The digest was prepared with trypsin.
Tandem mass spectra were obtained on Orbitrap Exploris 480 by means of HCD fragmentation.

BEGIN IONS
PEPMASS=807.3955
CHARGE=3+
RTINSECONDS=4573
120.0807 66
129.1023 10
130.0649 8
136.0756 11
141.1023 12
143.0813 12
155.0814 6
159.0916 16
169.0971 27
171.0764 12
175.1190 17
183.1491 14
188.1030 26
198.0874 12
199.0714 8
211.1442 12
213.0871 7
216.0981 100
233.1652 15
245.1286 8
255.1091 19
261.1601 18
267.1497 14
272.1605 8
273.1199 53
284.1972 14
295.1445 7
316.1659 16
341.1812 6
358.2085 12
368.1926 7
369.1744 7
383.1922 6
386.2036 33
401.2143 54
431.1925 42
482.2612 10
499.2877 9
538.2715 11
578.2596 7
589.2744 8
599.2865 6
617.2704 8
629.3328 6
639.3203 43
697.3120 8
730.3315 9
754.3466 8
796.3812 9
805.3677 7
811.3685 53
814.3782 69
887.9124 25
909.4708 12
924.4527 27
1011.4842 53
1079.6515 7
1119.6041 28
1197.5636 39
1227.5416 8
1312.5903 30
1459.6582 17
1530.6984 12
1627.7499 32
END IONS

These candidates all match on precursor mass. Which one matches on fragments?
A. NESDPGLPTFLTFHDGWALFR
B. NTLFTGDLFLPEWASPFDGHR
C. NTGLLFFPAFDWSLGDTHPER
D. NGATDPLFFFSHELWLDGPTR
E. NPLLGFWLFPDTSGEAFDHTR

The answer is NTGLLFFPAFDWSLGDTHPER, option C.

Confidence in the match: 99%
What each peak is: 216.0981 [b2] | 814.3782 [y14++] | 120.0807 [imm F] | 401.2143 [y3] | 1011.4842 [y9] | 811.3685 [y7] | 273.1199 [b3] | 639.3203 [y5] | 431.1925 [internal PAFD] | 1197.5636 [y10] | 386.2036 [b4] | 1627.7499 [y14] | 1312.5903 [y11] | 169.0971 [internal PA] | 924.4527 [y8] | 188.1030 [a2] | 887.9124 [y15++] | 255.1091 [b3-H2O] | 261.1601 [internal LF] | 1459.6582 [y12] | 175.1190 [y1] | 316.1659 [internal FPA] | 159.0916 [imm W] | 233.1652 [internal LF-CO] | 267.1497 [internal FF-CO] | 284.1972 [internal GLL] | 358.2085 [a4] | 141.1023 [internal PA-CO] | 1530.6984 [y13] | 198.0874 [b2-H2O] | 538.2715 [y4] | 482.2612 [b5-NH3] | 730.3315 [y12++] | 499.2877 [b5] | 754.3466 [y6] | 617.2704 [internal PAFDW] | 272.1605 [internal TGL] | 199.0714 [b2-NH3] | 245.1286 [internal FP] | 295.1445 [internal FF] | 368.1926 [b4-H2O] | 369.1744 [b4-NH3] | 805.3677 [y14-H2O++] | 629.3328 [b6-NH3] | 599.2865 [y10++]